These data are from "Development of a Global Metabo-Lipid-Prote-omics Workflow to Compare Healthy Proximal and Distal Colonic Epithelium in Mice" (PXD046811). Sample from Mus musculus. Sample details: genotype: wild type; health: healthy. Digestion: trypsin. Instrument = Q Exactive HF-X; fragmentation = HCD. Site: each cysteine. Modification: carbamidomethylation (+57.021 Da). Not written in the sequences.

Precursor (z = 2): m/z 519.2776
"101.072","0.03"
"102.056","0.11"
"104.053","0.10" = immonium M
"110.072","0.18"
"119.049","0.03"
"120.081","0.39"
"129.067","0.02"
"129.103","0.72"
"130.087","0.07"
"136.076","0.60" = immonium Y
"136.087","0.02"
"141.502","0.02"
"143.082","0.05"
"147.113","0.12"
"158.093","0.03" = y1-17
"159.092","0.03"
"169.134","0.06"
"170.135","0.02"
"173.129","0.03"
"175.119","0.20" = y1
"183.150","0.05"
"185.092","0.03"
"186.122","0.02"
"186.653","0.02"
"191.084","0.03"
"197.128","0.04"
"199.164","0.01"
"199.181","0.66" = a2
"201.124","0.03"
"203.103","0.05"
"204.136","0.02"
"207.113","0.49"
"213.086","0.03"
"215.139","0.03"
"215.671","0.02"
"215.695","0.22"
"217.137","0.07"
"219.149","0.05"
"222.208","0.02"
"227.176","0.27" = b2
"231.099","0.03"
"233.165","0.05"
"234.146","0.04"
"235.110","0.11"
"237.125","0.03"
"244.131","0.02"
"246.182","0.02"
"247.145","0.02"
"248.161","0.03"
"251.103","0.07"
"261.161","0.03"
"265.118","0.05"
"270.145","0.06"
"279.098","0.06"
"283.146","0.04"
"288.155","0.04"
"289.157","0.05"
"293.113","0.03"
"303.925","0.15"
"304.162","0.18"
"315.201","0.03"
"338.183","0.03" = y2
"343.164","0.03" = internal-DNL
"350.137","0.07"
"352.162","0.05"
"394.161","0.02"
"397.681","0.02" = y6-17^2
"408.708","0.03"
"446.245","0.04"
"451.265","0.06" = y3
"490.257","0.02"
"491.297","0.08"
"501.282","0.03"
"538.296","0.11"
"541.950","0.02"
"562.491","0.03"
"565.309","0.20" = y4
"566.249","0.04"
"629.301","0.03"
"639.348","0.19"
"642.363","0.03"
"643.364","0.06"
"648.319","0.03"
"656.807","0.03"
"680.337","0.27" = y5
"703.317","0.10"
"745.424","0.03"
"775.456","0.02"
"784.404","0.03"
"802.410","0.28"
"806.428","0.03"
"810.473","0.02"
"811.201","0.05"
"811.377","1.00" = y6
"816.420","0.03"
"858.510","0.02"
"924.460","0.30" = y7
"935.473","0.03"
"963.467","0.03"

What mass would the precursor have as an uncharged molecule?
In daltons, 1036.541, from (m/z − 1.00728) × 2.

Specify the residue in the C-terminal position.
Arginine (R).

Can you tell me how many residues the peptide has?
The peptide is 8 residues long.

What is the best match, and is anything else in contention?
ILMDNLYR [firm, 99%]

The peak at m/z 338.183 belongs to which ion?
mz=338.183; ion=y2; description=the last 2 residues (YR), charge 1+

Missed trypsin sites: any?
None.

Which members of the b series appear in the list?
b2.

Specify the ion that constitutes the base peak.
What appears at m/z 811.377 is y6, namely the last 6 residues (MDNLYR), charge 1+.